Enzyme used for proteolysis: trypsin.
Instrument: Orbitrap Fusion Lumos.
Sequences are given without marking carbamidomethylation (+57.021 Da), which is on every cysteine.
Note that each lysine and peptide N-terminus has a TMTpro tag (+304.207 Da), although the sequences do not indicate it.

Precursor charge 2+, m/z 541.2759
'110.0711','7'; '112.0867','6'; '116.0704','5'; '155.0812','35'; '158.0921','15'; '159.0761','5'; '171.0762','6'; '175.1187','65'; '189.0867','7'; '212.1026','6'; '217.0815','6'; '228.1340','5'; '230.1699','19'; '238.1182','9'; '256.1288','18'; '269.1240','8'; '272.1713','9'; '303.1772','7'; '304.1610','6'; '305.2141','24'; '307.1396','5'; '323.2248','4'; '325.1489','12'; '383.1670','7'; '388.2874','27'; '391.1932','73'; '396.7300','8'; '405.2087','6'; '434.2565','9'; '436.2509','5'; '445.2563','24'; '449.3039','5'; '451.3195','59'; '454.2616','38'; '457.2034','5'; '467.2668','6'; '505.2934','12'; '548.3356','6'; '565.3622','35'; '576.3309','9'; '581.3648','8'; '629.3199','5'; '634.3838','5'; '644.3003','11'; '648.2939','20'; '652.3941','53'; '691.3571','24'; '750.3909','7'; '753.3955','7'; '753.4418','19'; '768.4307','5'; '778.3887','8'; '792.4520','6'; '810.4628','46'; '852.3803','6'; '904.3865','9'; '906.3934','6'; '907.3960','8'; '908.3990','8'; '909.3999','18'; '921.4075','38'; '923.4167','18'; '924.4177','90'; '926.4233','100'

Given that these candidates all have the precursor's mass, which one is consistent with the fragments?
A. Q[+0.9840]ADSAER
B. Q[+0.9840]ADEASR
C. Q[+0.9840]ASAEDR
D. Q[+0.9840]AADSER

D, Q[+0.9840]AADSER.

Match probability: 99%
Explained peaks: {"175.1187": "y(1)", "304.1610": "y(2)", "391.1932": "y(3)", "648.2939": "y(6)", "434.2565": "b(1)", "505.2934": "b(2)", "576.3309": "b(3)", "691.3571": "b(4)", "778.3887": "b(5)", "158.0921": "y(1)-NH3", "548.3356": "a(3)", "750.3909": "a(5)", "112.0867": "imm R-NH3", "305.2141": "tag ion"}